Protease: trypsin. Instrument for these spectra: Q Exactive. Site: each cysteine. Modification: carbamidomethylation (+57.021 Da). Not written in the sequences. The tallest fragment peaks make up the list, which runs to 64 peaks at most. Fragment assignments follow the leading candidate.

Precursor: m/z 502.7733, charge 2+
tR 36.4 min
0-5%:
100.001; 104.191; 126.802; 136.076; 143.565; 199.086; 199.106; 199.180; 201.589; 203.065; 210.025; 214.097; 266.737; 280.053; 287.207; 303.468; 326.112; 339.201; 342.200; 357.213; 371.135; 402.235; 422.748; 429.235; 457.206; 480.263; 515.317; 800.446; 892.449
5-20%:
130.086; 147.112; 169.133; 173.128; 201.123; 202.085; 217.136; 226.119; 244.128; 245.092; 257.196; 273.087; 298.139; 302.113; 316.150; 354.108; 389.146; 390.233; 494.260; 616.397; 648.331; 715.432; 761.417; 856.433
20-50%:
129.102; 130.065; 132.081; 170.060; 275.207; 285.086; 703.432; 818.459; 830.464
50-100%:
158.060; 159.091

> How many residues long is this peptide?
8 amino acid residues.

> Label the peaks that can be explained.
  147.112 y1+ +K
  275.207 y2+ +K
  390.233 y3+ +D
  616.397 y5+ +LL
  703.432 y6+ +S
  818.459 y7+ +D
  302.113 b2+ +WD
  389.146 b3+ +S
  129.102 y1-H2O+
  130.086 y1-NH3+
  257.196 y2-H2O+
  800.446 y7-H2O+
  371.135 b3-H2O+
  494.260 prec-NH3++
  298.139 int(DSL-H2O)
  316.150 int(DSL)
  342.200 int(LLD)
  357.213 int(LDK)
  429.235 int(DSLL)
  159.091 imm. W

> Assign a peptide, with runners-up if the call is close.
WDSLLDKK, probability 99%

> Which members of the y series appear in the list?
y1, y2, y3, y5, y6 and y7.

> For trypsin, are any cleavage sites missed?
1 skipped, after K7.